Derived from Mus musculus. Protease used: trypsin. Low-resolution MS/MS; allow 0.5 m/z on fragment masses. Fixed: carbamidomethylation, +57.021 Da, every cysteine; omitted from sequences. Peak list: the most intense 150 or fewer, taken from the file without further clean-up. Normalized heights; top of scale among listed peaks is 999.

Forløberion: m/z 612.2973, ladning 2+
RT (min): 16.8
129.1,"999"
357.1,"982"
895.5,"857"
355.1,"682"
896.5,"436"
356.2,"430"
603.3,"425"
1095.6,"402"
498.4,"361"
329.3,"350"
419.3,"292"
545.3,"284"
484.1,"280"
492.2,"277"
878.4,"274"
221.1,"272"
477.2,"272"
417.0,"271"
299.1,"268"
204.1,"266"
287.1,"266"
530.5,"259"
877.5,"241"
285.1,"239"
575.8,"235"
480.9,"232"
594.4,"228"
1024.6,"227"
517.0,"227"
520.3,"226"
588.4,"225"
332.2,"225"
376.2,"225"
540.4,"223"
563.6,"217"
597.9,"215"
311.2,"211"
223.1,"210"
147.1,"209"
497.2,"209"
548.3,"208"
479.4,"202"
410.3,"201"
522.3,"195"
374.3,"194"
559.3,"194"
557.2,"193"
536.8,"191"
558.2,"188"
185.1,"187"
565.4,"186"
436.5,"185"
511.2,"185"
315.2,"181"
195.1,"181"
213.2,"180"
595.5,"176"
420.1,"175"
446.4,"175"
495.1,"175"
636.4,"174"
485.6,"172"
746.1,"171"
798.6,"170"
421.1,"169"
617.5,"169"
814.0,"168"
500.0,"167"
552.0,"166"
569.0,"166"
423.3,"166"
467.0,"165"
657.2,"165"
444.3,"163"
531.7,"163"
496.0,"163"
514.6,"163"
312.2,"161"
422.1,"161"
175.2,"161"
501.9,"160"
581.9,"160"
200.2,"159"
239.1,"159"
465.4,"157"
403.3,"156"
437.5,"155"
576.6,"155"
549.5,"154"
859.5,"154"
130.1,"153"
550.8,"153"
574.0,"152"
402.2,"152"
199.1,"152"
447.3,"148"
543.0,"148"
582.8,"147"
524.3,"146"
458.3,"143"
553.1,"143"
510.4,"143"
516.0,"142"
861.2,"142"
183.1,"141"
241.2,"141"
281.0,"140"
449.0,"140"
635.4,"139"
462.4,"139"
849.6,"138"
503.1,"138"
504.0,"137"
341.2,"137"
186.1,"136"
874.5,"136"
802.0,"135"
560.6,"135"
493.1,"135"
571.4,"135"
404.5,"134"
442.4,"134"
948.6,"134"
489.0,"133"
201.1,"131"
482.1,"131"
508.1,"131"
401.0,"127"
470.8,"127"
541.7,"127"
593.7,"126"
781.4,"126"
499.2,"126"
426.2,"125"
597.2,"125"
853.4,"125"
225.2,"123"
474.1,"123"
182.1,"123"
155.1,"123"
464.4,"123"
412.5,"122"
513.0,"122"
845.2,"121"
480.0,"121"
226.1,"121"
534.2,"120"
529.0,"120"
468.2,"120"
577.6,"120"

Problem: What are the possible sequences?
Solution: KAEPYDTSQGK - 99%

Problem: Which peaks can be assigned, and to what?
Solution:
129.1  y1-H2O
147.1  y1
183.1  b2-NH3
200.2  b2
204.1  y2
329.3  b3
332.2  y3
419.3  y4
520.3  y5
571.4  b5-H2O
603.3  prec-H2O(2+)
635.4  y6
874.5  b8-H2O
895.5  y8
896.5  y8+i
1024.6  y9
1095.6  y10

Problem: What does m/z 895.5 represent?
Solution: m/z 895.5 is due to y8, that is, the last 8 residues (PYDTSQGK), charge 1+.